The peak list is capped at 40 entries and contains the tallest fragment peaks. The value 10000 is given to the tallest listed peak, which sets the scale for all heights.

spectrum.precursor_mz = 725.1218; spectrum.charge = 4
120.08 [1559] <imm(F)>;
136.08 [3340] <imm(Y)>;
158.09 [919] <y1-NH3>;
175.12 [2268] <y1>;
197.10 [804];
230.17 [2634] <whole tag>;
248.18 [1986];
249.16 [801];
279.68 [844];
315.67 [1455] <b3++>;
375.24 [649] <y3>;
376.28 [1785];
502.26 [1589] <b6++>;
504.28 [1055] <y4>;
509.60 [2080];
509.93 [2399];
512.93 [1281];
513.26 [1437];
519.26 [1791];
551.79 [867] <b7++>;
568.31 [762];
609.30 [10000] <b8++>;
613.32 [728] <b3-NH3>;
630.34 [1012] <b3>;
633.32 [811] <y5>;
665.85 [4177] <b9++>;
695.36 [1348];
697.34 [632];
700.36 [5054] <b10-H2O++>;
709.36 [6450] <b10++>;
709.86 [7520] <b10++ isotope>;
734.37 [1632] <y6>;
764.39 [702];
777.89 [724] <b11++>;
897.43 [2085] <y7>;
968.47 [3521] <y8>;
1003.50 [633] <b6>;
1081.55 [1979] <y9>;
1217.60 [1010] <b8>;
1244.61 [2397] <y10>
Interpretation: (+229.16)-ERDPFEVDLSHVYLAYTEESLR 0.99
PTMs: a TMT 6/10/11-plex tag on the N-terminus
Chemical formula: C127[13C]4H198N31[15N]O42
Theoretical neutral mass: 2896.4446 Da
Precursor mass error: +4.7 ppm
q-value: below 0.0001
From protein: Kinesin-like protein KIF3A (Kif3a, P28741)
Residues: 642-663

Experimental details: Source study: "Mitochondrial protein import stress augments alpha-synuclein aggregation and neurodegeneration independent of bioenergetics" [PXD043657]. The sample was obtained from Mus musculus. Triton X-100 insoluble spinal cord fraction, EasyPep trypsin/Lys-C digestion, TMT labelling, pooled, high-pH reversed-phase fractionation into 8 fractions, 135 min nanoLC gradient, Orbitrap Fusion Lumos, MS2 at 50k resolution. Sample conditions: material: spinal cord, Triton X-100 insoluble fraction; extract: 0.5% Triton X-100 insoluble fraction. The digesting enzyme was trypsin. Data acquired on Orbitrap Fusion Lumos.